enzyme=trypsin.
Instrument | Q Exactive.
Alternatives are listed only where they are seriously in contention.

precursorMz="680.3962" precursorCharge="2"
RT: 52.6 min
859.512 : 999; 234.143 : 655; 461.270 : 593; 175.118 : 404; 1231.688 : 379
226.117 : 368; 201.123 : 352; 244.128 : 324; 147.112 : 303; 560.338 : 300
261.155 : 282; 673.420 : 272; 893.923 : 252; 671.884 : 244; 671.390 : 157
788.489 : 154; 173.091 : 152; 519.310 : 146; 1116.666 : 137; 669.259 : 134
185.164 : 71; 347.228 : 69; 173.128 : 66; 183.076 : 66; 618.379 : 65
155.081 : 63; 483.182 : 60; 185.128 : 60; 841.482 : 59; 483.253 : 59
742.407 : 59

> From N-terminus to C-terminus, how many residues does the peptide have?
The peptide is 14 residues long.

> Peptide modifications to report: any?
No modifications to list.

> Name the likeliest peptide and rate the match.
KDGSIAAVVTALSK
Certainty: very high, 99%

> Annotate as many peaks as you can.
y1 147.11
internal TA-H2O 155.08
internal TA 173.09
internal SI-CO 173.13
internal IA 185.13
internal SI 201.12
b2-H2O 226.12
y2 234.14
b2 244.13
y3 347.23
b5-H2O 483.25
y5 519.31
y6 618.38
prec-H2O++ 671.39
prec-NH3++ 671.88
b8 742.41
y8 788.49
b9 841.48
y9 859.51
y12 1116.67
y13 1231.69

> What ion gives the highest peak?
m/z 859.512: y9, the last 9 residues (AAVVTALSK), charge 1+.

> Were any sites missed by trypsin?
1 missed: after K1.